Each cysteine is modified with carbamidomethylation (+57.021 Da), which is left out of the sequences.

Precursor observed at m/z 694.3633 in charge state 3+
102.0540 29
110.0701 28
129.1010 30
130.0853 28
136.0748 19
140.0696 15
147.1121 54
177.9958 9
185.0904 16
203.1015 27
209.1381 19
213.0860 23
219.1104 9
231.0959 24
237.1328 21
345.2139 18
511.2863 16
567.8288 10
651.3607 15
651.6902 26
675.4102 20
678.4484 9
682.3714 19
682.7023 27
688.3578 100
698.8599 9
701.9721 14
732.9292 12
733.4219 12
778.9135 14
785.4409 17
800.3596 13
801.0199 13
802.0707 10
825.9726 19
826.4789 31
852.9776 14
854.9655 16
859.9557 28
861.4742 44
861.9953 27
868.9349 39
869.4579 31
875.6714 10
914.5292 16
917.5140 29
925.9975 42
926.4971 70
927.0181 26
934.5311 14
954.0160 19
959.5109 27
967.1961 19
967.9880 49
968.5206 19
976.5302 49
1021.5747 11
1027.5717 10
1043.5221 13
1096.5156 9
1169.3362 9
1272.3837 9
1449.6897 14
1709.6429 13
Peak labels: 147.1121 = y1+, 345.2139 = y3+, 675.4102 = y11++, 732.9292 = y12++, 825.9726 = y13++, 861.4742 = y14++, 925.9975 = y15++, 976.5302 = y16++, 231.0959 = b2+, 868.9349 = b14++, 967.9880 = b16++, 129.1010 = y1-H2O+, 130.0853 = y1-NH3+, 852.9776 = y14-NH3++, 213.0860 = b2-H2O+, 102.0540 = a1+, 203.1015 = a2+, 688.3578 = precursor-H2O+++, 136.0748 = immonium Y, 826.4789 = y13++ iso1, 926.4971 = y15++ iso1
Peptide: ETEAWDFLRRLGVYPTK
ID confidence: firm
Next best: none
Theoretical neutral mass: 2080.0742 Da | Mass error: -2.9 ppm | Matched intensity: 51% | Backbone bonds with an ion: 8 of 16

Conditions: Species sampled: Homo sapiens. Proteins were digested with trypsin. How were the ions fragmented? By HCD.